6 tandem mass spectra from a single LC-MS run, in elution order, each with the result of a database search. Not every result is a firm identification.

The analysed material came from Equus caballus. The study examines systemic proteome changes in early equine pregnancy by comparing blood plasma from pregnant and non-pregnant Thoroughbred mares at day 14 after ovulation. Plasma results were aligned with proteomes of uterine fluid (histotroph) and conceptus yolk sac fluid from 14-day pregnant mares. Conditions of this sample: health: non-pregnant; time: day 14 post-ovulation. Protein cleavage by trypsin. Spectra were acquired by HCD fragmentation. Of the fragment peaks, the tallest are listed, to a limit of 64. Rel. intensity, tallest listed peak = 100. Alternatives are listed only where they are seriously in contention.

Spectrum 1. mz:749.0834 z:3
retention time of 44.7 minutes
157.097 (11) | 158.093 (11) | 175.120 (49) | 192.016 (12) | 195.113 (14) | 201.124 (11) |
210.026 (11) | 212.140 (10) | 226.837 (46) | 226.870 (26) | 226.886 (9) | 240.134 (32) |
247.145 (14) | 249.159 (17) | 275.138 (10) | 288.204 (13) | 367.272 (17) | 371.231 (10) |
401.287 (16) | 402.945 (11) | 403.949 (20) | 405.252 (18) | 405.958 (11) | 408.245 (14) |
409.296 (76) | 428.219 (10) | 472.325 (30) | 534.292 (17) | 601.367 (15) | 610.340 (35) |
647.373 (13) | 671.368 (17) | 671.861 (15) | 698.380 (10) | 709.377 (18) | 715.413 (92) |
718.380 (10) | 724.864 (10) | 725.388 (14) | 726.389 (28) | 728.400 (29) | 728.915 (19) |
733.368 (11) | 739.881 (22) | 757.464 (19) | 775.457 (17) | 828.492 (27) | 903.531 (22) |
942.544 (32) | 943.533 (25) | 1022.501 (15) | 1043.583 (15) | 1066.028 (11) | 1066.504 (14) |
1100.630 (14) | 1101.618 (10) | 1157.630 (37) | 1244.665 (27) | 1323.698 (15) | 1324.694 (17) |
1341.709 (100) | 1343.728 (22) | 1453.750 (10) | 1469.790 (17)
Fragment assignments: 175.12 (y1), 288.20 (y2), 401.29 (y3), 472.33 (y4), 601.37 (y5), 715.41 (y6), 828.49 (y7), 942.54 (y8), 1043.58 (y9), 1157.63 (y11), 1244.67 (y12), 1341.71 (y13), 671.37 (y13++), 1469.79 (y14), 405.25 (b3), 534.29 (b4), 903.53 (b7), 158.09 (y1-NH3), 698.38 (y6-NH3), 1323.70 (y13-H2O), 1324.69 (y13-NH3), 726.39 (y14-H2O++), 275.14 (b2-NH3), 757.46 (b6-H2O), 371.23 (int IEK)
Sequence: KYIEKIQPSGGTNINEALLR via the M+1 peak (confidence 99%)
Modifications: none
Calculated mass: 2243.2274 Da
Intensity explained: 48%
Bond coverage: 15 of 19
Taxon: Equus caballus

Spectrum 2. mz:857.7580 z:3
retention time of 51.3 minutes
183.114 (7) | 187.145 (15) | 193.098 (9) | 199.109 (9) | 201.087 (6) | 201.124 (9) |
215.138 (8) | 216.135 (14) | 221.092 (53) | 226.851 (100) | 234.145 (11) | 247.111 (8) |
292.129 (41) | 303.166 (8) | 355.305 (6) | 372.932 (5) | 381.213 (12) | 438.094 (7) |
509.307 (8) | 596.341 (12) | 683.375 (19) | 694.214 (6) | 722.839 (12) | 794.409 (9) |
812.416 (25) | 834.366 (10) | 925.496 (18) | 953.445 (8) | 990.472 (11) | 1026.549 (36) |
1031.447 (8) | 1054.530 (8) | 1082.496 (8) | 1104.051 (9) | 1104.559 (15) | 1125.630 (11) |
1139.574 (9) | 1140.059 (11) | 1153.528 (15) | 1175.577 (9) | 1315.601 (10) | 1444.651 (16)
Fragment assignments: 234.15 (y2), 381.21 (y3), 509.31 (y4), 596.34 (y5), 683.38 (y6), 812.42 (y7), 925.50 (y8), 1026.55 (y9), 1104.05 (y20++), 1139.57 (y21++), 221.09 (b2), 292.13 (b3), 1315.60 (b13), 1444.65 (b14), 722.84 (b14++), 216.14 (y2-H2O), 794.41 (y7-H2O), 193.10 (a2), 183.11 (int VT-H2O), 187.15 (int TI-CO), 201.09 (int AE), 201.12 (int VT), 215.14 (int TI), 303.17 (int SSK), 1104.56 (y20++ isotope)
Sequence: YGAATFTRTGMSAEVTIESSKFSK via the M+2 peak (confidence 99%)
Modifications: none
Calculated mass: 2568.2530 Da
Intensity explained: 62%
Bond coverage: 13 of 23
Taxon: Equus caballus

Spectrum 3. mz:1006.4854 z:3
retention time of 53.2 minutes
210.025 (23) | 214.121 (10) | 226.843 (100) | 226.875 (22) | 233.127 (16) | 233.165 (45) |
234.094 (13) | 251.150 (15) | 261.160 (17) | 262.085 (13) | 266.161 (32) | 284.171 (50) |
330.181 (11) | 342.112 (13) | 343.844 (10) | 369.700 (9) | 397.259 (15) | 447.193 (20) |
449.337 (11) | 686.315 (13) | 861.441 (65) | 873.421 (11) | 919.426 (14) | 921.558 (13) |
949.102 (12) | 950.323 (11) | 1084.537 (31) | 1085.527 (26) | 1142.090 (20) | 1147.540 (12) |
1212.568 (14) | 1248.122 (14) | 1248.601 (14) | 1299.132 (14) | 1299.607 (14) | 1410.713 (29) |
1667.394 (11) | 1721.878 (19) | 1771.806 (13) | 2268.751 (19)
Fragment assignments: 284.17 (y2), 397.26 (y3), 921.56 (y9), 1721.88 (y16), 861.44 (y16++), 1084.54 (y20++), 1248.12 (y24++), 261.16 (b2), 266.16 (y2-H2O), 233.17 (a2), 214.12 (int GGV), 447.19 (int PYAD)
Sequence: FLC[Carbamidomethyl]TGGVNPYADPNTC[Carbamidomethyl]RGDSGGPLIIHK via the M+1 peak (confidence 60%) or FLC[Carbamidomethyl]TGGVN[Deamidated]PYADPNTC[Carbamidomethyl]RGDSGGPLIIHK (confidence 25%)
A deamidated peptide is hard to tell from a heavier isotope of the unmodified one.

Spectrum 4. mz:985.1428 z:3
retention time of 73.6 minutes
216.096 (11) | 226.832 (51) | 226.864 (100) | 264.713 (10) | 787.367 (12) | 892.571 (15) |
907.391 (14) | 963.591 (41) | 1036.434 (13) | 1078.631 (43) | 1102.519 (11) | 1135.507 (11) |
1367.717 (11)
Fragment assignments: 892.57 (y7), 963.59 (y8), 1078.63 (y9), 907.39 (b7), 1036.43 (b8), 1135.51 (b9)
Sequence: KNC[Carbamidomethyl]DLFEEVGEYDFQN[Deamidated]ALIVRYTK via the M+1 peak (confidence 90%)
Modifications: carbamidomethylation on C3 and deamidation on N16
Calculated mass: 2951.4011 Da
Intensity explained: 40%
Bond coverage: 6 of 23
Taxon: Equus caballus

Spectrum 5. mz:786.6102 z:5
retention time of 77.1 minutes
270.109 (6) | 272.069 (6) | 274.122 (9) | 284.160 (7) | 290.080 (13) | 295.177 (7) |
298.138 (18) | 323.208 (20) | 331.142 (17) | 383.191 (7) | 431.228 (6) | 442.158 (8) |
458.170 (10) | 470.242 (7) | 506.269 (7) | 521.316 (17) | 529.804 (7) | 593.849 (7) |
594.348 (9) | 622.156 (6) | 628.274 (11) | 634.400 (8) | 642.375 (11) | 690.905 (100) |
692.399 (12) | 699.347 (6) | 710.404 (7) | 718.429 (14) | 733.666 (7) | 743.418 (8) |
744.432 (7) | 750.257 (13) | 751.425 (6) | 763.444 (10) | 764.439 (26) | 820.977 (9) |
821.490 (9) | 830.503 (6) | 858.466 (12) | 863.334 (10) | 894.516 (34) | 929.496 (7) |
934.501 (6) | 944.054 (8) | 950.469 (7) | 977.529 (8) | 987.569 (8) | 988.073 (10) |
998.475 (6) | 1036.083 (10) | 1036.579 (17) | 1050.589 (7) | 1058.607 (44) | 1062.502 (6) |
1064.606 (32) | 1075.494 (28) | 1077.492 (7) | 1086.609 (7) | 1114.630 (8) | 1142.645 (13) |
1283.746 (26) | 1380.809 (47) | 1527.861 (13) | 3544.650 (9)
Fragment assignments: 506.27 (y4), 718.43 (y6), 1058.61 (y9), 529.80 (y9++), 593.85 (y10++), 1283.75 (y11), 642.38 (y11++), 1380.81 (y12), 690.91 (y12++), 1527.86 (y13), 764.44 (y13++), 820.98 (y14++), 894.52 (y15++), 944.05 (y16++), 987.57 (y17++), 1036.08 (y18++), 1064.61 (y19++), 1142.65 (y21++), 743.42 (b6), 1075.49 (b9), 1062.50 (b20-H2O++), 272.07 (int EC[Carbamidomethyl]-H2O), 274.12 (int C[Carbamidomethyl]L), 284.16 (int PSV), 290.08 (int EC[Carbamidomethyl]), 298.14 (int PAE), 323.21 (int PPK), 331.14 (int C[Carbamidomethyl]LG), 431.23 (int PSVF), 458.17 (int C[Carbamidomethyl]PAE), 628.27 (int PAEC[Carbamidomethyl]LG), 594.35 (y10++ isotope), 988.07 (y17++ isotope), 1036.58 (y18++ isotope)
Sequence: IVIKEC[Carbamidomethyl]N[Deamidated]GC[Carbamidomethyl]PAEC[Carbamidomethyl]LGVGPSVFIFPPKPKDVLMISR (confidence 90%)
Modifications: carbamidomethylation on C6, deamidation on N7, carbamidomethylation on C9 and carbamidomethylation on C13
Calculated mass: 3928.0123 Da
Intensity explained: 72%
Bond coverage: 16 of 34
Taxon: Equus caballus

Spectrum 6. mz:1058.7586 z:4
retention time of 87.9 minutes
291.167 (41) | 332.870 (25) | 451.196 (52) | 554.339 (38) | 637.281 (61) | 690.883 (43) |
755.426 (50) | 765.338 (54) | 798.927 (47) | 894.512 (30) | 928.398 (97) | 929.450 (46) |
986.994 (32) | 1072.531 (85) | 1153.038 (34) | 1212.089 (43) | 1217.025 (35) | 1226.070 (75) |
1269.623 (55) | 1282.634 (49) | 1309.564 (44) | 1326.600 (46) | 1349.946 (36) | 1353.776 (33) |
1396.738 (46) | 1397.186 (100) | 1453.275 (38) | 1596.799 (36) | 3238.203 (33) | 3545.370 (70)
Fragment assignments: 291.17 (y3), 451.20 (y4), 637.28 (y5), 765.34 (y6), 928.40 (y7), 1326.60 (y11), 554.34 (b10++), 690.88 (b12++), 755.43 (b13++), 798.93 (b14++), 986.99 (b17++), 1153.04 (b20++), 1397.19 (b24++), 1309.56 (y11-NH3), 894.51 (b8-NH3)
Sequence: RVVRATEVPVSWESFNN[Deamidated]GDC[Carbamidomethyl]FILDLGNNIYQWC[Carbamidomethyl]GSK (confidence 50%) or RVVRATEVPVSWESFNNGDC[Carbamidomethyl]FILDLGNNIYQWC[Carbamidomethyl]GSK via the M+1 peak (confidence 35%) or RVVRATEVPVSWESFN[Deamidated]NGDC[Carbamidomethyl]FILDLGNNIYQWC[Carbamidomethyl]GSK (confidence 10%)
A deamidated peptide is hard to tell from a heavier isotope of the unmodified one.
Taxon: Equus caballus